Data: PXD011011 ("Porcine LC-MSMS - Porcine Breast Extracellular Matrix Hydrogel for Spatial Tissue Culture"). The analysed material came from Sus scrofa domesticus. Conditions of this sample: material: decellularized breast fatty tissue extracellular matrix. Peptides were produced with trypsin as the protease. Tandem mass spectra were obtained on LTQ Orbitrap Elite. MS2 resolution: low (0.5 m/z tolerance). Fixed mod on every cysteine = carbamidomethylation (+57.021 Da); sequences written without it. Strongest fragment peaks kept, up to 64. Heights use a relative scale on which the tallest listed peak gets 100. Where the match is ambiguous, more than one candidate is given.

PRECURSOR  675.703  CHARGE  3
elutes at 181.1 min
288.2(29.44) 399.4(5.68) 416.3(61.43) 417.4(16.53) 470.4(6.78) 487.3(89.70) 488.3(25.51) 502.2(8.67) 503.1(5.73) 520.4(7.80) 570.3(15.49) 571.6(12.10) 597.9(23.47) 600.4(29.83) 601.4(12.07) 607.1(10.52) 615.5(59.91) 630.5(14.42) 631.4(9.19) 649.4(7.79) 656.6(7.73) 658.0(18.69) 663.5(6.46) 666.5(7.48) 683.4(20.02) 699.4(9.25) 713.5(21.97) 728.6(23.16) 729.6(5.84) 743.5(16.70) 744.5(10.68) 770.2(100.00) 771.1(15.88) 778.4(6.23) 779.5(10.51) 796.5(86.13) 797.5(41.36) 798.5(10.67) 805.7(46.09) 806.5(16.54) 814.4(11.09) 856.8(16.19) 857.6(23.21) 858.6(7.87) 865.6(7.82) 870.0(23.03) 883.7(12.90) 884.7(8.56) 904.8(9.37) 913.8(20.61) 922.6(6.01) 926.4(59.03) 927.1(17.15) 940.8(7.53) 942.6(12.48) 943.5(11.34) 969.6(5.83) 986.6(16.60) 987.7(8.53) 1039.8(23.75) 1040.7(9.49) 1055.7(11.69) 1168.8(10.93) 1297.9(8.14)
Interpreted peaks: 288.2 (y2 +LR), 416.3 (y3 +Q), 487.3 (y4 +A), 600.4 (y5 +L), 857.6 (y7 +EQ), 986.6 (y8 +E), 615.5 (y11++ +SGV), 913.8 (y16++), 570.3 (b5), 683.4 (b6 +L), 796.5 (b7 +I), 883.7 (b8 +S), 1039.8 (b10 +GV), 520.4 (b10++), 1168.8 (b11 +E), 649.4 (b12++ +E), 713.5 (b13++ +Q), 770.2 (b14++ +L), 805.7 (b15++ +A), 926.4 (b17++ +QL), 470.4 (y4-NH3), 969.6 (y8-NH3), 666.5 (b6-NH3), 778.4 (b7-H2O), 779.5 (b7-NH3), 865.6 (b8-H2O), 922.6 (b9-H2O), 728.6 (y6 or y13++), 417.4 (y3 M+1), 488.3 (y4 M+1), 601.4 (y5 M+1), 797.5 (b7 M+1), 858.6 (y7 M+1), 884.7 (b8 M+1), 987.7 (y8 M+1), 1040.7 (b10 M+1)
Candidate sequences: {"AQIQELISGVEEQLAQLR": "99%"}
Modifications: none; Molecular formula: C87H149N25O30; Calculated monoisotopic mass: 2024.0902 Da; Backbone bonds with an ion: 13 of 17; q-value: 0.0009; Observed mass: 2024.087 Da; Peptide ends: one end was not made by the enzyme; Order not fixed by the main ion series: A1-Q2, I3-E5, G9-V10